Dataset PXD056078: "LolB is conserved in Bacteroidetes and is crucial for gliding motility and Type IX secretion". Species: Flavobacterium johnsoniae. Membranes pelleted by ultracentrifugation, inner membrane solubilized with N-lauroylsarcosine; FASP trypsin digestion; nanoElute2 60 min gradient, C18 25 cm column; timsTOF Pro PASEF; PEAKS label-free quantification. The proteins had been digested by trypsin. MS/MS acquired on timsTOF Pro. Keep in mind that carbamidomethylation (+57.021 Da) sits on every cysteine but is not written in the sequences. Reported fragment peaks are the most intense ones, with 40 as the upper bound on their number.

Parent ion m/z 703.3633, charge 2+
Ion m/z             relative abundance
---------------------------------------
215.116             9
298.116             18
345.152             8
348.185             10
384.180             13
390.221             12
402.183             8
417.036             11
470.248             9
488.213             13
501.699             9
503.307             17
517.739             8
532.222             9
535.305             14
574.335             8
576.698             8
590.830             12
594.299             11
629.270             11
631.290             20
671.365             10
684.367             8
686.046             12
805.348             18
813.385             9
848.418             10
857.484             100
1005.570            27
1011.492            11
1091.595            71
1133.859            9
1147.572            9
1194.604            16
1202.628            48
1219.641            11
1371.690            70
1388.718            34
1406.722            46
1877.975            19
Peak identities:
  390.221 y3
  503.307 y4
  574.335 y5
  857.484 y8
  1091.595 y10
  1219.641 y11
  402.183 b3
  1202.628 y11-17
  298.116 b2-17
  532.222 b4-17
  629.270 b5-17
Putative peptide: WQSFPSVALGWK, 99%
Modifications: none; Formula: C69H96N16O16; Theoretical neutral mass: 1404.7190 Da; Precursor error: -5.0 ppm; Share of listed intensity explained: 41%; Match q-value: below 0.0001; Order not fixed by the main ion series: P5-V7, G10-K12